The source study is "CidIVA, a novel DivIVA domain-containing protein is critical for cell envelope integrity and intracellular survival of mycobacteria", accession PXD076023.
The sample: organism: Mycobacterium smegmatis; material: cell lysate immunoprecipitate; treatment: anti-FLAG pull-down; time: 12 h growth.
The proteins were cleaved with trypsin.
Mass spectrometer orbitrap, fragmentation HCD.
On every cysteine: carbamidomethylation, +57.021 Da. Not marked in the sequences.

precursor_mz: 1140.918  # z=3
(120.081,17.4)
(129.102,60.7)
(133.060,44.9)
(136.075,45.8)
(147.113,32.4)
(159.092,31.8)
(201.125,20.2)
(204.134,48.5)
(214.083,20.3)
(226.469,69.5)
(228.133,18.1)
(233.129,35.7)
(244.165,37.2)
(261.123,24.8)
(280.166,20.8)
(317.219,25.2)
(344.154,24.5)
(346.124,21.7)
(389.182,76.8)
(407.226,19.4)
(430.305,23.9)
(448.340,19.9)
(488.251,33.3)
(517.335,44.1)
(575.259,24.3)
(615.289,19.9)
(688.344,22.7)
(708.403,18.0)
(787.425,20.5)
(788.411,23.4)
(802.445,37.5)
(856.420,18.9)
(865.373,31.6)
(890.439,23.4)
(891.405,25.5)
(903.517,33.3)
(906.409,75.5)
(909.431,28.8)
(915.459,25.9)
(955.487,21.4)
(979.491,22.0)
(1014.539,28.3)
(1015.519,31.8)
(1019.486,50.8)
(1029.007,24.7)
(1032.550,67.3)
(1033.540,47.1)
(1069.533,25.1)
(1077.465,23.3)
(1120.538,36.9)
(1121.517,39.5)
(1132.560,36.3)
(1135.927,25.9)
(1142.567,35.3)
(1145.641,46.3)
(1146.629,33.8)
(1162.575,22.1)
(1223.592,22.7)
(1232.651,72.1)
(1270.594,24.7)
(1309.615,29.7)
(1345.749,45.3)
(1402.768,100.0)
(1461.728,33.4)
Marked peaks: y1 +K = 147.11 | y2 +G = 204.13 | y3 +L = 317.22 | y4 +L = 430.31 | y5 +S = 517.34 | y9 = 903.52 | y10 +E = 1032.55 | y11 +L = 1145.64 | y12 +S = 1232.65 | y13 +L = 1345.75 | y14 +G = 1402.77 | b5 = 575.26 | b8 +M(ox)AI = 906.41 | b9 +L = 1019.49 | b10 +T = 1120.54 | b14 = 1461.73 | y1-H2O = 129.10 | y10-H2O = 1014.54 | y10-NH3 = 1015.52 | y18-NH3^2+ = 915.46 | b9-CH4SO = 955.49 | int(TGGQ) = 344.15 | int(SEE) = 346.12
Best candidate: AM(ox)LQDM(ox)AILTGGQVISEEVGLSLETADVSLLGK - firm
Mods: oxidation on M2 and oxidation on M6; Elemental formula: C146H250N36O53S2; Calculated monoisotopic mass: 3419.7415 Da; Explained intensity: 44%; Bonds covered: 16 of 32; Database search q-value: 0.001; Measured neutral mass: 3419.732 Da